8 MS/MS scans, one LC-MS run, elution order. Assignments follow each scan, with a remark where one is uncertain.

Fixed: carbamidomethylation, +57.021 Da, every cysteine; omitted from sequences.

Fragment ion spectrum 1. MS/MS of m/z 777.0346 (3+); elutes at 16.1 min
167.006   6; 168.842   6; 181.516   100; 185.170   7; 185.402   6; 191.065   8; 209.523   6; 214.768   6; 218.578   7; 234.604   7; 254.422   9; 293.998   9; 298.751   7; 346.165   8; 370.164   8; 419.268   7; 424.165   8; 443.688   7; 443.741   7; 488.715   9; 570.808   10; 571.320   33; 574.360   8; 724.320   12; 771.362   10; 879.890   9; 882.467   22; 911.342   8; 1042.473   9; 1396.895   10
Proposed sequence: KSEAEGSGQDGGSKEPVDPVEAR
How sure: 60%
Alternatives: another sequence or form, 40%
Annotation:
571.320 → y5
724.320 → b15++
771.362 → p-NH3+++
879.890 → b18++
882.467 → y8
1042.473 → b21++

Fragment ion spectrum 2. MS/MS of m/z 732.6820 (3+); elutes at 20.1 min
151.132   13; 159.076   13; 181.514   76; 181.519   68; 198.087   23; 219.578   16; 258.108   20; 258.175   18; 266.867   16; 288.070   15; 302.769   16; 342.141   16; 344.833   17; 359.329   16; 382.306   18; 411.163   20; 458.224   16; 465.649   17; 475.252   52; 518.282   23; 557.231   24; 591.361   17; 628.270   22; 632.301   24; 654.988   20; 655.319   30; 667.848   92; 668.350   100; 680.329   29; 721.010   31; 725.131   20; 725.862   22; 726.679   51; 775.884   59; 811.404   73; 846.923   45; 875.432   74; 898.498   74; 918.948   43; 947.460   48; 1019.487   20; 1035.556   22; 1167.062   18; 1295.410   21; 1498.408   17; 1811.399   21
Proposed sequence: ASGSGSGAATDPAMHPVVQPGSSK
How sure: 90%
Formula: C90H146N28O34S
Precursor mass error: -1.6 ppm
Protein's organism: Chlamydomonas reinhardtii
Order taken from the database: A1-S2, G3-S4, T10-D11, P12-M14, P16-Q19, P20-K24
Annotation:
159.076 → b2
198.087 → b3-H2O
342.141 → b5-H2O
458.224 → y5-NH3
475.252 → y5
518.282 → y10++
557.231 → b8-H2O
628.270 → b9-H2O
667.848 → y13++
668.350 → y13++ iso1
726.679 → p-H2O+++
775.884 → y15++
811.404 → y16++
846.923 → y17++
875.432 → y18++
898.498 → y9
918.948 → y19++
947.460 → y20++
1019.487 → y22++
1035.556 → y10

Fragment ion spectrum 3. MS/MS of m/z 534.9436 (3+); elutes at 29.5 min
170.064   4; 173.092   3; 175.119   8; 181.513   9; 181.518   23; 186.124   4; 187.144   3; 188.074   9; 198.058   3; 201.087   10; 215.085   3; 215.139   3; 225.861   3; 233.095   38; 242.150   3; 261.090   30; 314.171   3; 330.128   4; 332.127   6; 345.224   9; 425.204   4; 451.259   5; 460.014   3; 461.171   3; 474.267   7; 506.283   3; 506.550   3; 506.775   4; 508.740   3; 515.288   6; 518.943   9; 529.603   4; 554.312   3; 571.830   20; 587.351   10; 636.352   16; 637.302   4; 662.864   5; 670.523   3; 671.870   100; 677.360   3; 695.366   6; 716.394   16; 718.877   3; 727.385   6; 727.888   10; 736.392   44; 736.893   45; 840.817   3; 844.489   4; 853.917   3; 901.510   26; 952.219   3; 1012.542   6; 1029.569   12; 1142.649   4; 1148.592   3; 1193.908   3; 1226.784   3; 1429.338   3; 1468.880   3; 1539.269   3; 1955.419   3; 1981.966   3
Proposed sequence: MEAELQGKELEAVR
How sure: 99%
Formula: C67H115N19O24S
Precursor mass error: +0.4 ppm
Protein's organism: Chlamydomonas reinhardtii
Order taken from the database: A12-V13
Annotation:
173.092 → internal EA-CO
175.119 → y1
186.124 → internal GK
201.087 → internal EA
233.095 → a2
242.150 → internal LQ
261.090 → b2
314.171 → internal AEL
330.128 → internal EAE
332.127 → b3
345.224 → y3
451.259 → y8++
461.171 → b4
474.267 → y4
506.283 → y9-H2O++
506.775 → y9-NH3++
508.740 → b9++
515.288 → y9++
571.830 → y10++
587.351 → y5
636.352 → y11++
662.864 → y12-H2O++
671.870 → y12++
716.394 → y6
727.385 → y13-H2O++
727.888 → y13-H2O++ iso1
736.392 → y13++
736.893 → y13++ iso1
844.489 → y7
901.510 → y8
1012.542 → y9-NH3
1029.569 → y9
1142.649 → y10

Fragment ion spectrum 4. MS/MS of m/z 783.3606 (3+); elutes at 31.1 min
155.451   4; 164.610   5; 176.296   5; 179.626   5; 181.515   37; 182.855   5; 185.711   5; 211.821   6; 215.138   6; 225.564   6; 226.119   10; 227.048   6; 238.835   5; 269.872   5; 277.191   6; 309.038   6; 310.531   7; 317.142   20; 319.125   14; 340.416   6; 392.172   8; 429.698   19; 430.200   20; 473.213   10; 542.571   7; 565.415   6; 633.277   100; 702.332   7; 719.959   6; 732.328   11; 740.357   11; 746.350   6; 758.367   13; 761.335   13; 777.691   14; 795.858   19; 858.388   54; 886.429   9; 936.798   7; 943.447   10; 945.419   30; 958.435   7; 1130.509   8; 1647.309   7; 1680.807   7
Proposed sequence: SSGSPTQLQGFQGQSPQPGSCGR
How sure: 90%
Formula: C95H150N32O36S
Precursor mass error: -0.5 ppm
Protein's organism: Chlamydomonas reinhardtii
Order taken from the database: S1-S4, P5-L8, F11-Q12, G13-Q14, P18-S20, C21-R23
Annotation:
226.119 → internal PQ
317.142 → y6++
319.125 → b4
392.172 → y3
429.698 → y8++
430.200 → y8++ iso1
473.213 → y9++
633.277 → y6
740.357 → b8-H2O
758.367 → b8
761.335 → y7
777.691 → p-NH3+++
795.858 → y15++
858.388 → y8
886.429 → b9
943.447 → b10
945.419 → y9
958.435 → y18-NH3++
1130.509 → y11

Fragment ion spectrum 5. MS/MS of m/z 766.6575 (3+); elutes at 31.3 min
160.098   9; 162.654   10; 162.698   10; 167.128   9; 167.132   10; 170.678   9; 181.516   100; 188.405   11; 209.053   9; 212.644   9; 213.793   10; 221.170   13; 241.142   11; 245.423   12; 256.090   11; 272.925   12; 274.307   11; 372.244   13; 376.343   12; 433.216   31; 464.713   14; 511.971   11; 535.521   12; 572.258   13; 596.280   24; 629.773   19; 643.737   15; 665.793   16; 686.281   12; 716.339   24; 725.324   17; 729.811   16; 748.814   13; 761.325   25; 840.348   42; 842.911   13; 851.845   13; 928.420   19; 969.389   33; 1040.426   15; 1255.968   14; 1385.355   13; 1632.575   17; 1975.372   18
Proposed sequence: RPSLM[Oxidation]DPDAGSDAEDEYGNSR
How sure: 90%
Formula: C91H140N28O40S
Precursor mass error: +0.2 ppm
Protein's organism: Chlamydomonas reinhardtii
Order taken from the database: R1-D6, P7-D8, A9-S11, G18-R21
Annotation:
433.216 → y4
464.713 → b8++
572.258 → b11++
596.280 → y5
629.773 → b12++
716.339 → b6
725.324 → y6
729.811 → b14++
840.348 → y7
851.845 → b16++
928.420 → b8
969.389 → y8
1040.426 → y9

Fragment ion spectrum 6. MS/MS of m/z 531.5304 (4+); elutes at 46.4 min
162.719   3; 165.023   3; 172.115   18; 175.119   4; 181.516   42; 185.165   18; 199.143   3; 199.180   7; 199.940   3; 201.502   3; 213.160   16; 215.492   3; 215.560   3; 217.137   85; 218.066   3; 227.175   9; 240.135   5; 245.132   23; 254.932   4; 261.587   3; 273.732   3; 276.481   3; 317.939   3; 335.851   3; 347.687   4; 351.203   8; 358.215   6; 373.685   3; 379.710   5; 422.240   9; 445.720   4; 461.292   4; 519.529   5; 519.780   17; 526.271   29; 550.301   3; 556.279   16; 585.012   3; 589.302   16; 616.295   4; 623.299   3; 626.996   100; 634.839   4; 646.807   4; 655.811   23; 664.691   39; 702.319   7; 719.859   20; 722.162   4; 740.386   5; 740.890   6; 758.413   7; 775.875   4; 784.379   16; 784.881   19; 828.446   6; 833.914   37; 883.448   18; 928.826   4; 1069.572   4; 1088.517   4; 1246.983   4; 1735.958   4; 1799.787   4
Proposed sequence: MILVVEKGSDDRNLMAGFK
How sure: 99%
Formula: C92H155N25O28S2
Precursor mass error: +0.5 ppm
Order taken from the database: G8-D10, D11-M15, G17-K19
Annotation:
185.165 → internal LV-CO
199.143 → internal VV
199.180 → internal IL-CO
213.160 → internal LV
217.137 → a2
227.175 → internal IL
245.132 → b2
351.203 → y3
358.215 → b3
422.240 → y4
526.271 → y9++
556.279 → y15+++
589.302 → y16+++
626.996 → y17+++
646.807 → y12-H2O++
655.811 → y12++
664.691 → y18+++
719.859 → y13++
784.379 → y14++
784.881 → y14++ iso1
833.914 → y15++
883.448 → y16++

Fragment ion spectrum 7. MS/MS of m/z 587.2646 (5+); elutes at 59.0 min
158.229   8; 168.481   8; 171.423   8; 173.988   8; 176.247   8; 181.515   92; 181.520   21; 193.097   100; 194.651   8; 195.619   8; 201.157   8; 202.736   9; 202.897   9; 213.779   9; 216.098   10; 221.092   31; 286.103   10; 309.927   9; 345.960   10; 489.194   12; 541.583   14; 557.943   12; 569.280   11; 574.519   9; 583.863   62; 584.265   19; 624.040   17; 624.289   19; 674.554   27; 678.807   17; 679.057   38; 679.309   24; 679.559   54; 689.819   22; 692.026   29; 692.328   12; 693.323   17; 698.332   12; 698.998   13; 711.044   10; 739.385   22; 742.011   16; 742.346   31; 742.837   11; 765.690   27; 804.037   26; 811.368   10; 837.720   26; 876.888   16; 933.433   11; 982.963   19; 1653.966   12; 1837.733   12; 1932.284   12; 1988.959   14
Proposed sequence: GYSDTNAMQVIMHEAMHNYGLEHAGR
How sure: 90%
Formula: C123H186N38O40S3
Precursor mass error: +0.5 ppm
Order taken from the database: G1-Y2, S3-N6, E14-Y19, G20-L21, E22-R26
Annotation:
193.097 → a2
221.092 → b2
569.280 → y5
583.863 → p-NH3^5
698.332 → y18+++
739.385 → y7
742.011 → y19+++
742.346 → y19+++ iso1
742.837 → y13++
765.690 → y20+++
811.368 → y14++
876.888 → y15++
933.433 → y16++
982.963 → y17++

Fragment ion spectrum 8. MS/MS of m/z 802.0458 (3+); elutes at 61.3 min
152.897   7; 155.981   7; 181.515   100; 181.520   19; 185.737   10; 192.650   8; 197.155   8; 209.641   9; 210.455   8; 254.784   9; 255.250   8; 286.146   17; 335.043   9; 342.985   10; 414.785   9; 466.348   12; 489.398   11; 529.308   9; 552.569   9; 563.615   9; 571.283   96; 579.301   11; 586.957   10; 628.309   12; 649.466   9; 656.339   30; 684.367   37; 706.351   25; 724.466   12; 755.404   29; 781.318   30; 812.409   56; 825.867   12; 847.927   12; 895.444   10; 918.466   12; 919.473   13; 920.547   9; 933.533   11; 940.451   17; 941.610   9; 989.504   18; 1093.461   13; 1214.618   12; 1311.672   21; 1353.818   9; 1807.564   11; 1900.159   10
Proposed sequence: TDFTNMAPNTPGPAAYALPSPDR
How sure: 90%
Formula: C105H158N28O35S
Precursor mass error: -0.4 ppm
Protein's organism: Chlamydomonas reinhardtii
Order taken from the database: T1-M6, P8-T10, P13-A14, P19-R23
Annotation:
286.146 → y5++
571.283 → y5
579.301 → y11++
656.339 → y13++
684.367 → y6
755.404 → y7
781.318 → b7
812.409 → y16++
847.927 → y17++
918.466 → y8
919.473 → y8 iso1
989.504 → y9
1093.461 → b10
1214.618 → y12
1311.672 → y13

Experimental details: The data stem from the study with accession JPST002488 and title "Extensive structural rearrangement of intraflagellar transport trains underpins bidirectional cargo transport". The sample originates from Chlamydomonas reinhardtii. Sample details: strain: CC-4422 (dhc1b-3, mt+); genotype: dhc1b-3 temperature-sensitive dynein-2 heavy chain mutant; material: cilia; treatment: 34 °C for 10 hours, in situ DSSO cross-linking; medium: Tris-acetate-phosphate (TAP); extract: DSSO cross-linked peptides, size exclusion chromatography fraction; fraction: SEC C4. Peptides were generated by digestion with trypsin. Instrument: Orbitrap Eclipse.